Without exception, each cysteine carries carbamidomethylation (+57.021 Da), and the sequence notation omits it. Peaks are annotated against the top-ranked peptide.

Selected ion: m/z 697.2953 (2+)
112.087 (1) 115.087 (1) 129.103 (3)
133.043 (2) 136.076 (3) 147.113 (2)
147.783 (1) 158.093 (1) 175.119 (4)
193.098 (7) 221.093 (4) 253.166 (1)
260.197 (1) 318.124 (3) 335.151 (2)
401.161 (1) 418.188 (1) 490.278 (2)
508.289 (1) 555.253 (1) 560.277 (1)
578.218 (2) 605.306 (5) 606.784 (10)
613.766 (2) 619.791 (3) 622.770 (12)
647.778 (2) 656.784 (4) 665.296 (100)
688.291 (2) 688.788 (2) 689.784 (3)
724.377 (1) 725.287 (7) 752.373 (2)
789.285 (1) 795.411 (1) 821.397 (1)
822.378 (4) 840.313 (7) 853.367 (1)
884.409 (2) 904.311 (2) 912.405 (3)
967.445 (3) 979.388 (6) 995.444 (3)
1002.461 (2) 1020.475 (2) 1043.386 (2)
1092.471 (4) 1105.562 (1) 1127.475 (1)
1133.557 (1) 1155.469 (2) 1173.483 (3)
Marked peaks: y1 +R 175.119, y2 +C 335.151, y5 +FCM(ox) 789.285, y6 +D 904.311, b2 +GY 221.093, b4 +LR 490.278, b5 +D 605.306, b6 +F 752.373, b7 +C 912.405, y1-NH3 158.093, y2-NH3 318.124, y3-CH4SO 418.188, y4-CH4SO 578.218, y5-CH4SO 725.287, y6-CH4SO 840.313, y7-NH3 1043.386, b8-CH4SO 995.444, b9-CH4SO 1155.469, a2 193.098, a6 724.377, a7 884.409, parent-CH4SO 2+ 665.296, parent-H2O 2+ 688.291, parent-NH3 2+ 688.788, immonium R-NH3 112.087, immonium C(cam) 133.043, immonium Y 136.076
Ranking: {"GYLRDFCM(ox)CR": "99%"}
Monoisotopic mass: 1392.5737 Da; Error: +1.7 ppm; Intensity explained: 69%; Neutral mass: 1392.576 Da

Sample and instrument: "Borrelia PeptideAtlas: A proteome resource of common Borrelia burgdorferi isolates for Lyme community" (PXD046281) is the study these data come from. The sample under study is from Borreliella burgdorferi. Recorded for this sample: run type: fraction series; strain: B31-5A4; extract: total proteome, high pH reversed-phase fractionation; fraction: fraction 11.